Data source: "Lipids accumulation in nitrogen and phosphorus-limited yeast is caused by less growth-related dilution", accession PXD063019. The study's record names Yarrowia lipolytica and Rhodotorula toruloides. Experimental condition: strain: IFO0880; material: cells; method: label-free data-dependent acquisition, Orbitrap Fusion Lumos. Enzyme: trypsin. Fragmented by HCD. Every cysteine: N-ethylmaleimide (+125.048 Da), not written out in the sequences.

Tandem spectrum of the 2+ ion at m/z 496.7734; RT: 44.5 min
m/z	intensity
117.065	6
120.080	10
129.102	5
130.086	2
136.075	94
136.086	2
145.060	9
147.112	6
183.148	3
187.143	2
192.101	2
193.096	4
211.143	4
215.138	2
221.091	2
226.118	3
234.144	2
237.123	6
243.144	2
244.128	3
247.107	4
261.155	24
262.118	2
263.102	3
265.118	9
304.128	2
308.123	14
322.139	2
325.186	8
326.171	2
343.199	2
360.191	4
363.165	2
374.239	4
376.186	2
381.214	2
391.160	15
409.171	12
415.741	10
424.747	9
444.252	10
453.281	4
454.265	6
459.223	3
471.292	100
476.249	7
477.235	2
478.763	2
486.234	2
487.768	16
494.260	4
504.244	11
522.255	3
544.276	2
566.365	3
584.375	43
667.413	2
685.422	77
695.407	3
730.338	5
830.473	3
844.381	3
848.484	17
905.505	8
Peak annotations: {"a2": 117.065, "y1-H2O": 129.102, "y1-NH3": 130.086, "immonium Y": 136.075, "b2": 145.060, "y1": 147.112, "internal LP-CO": 183.148, "internal TL-CO": 187.143, "internal GY-CO": 193.096, "internal LP": 211.143, "internal TL": 215.138, "internal GY": 221.091, "internal YT-CO": 237.123, "y2-H2O": 243.144, "y2-NH3": 244.128, "internal YT-H2O": 247.107, "y2": 261.155, "internal YT": 265.118, "internal GYT-H2O": 304.128, "b3": 308.123, "internal GYT": 322.139, "internal PIN": 325.186, "y3": 374.239, "b4-H2O": 391.160, "b4": 409.171, "y7-H2O^2+": 415.741, "y7^2+": 424.747, "y8-H2O^2+": 444.252, "y4-H2O": 453.281, "y4-NH3": 454.265, "y4": 471.292, "parent-H2O^2+": 487.768, "a5": 494.260, "b5-H2O": 504.244, "b5": 522.255, "y5": 584.375, "y6-H2O": 667.413, "y6": 685.422, "y7-H2O": 830.473, "y7": 848.484, "y8": 905.505}
Peptide: SGYTLPINK
Certainty: 99%
Modified residues: none; Chemical formula: C45H73N11O14; Monoisotopic mass: 991.5338 Da; Observed mass: 991.532 Da
Probably co-isolated: FNDAYFSK (2+, m/z 496.23): y2 234.144, b2 262.118, y3 381.214, y4 544.276, y6 730.338, y7 844.381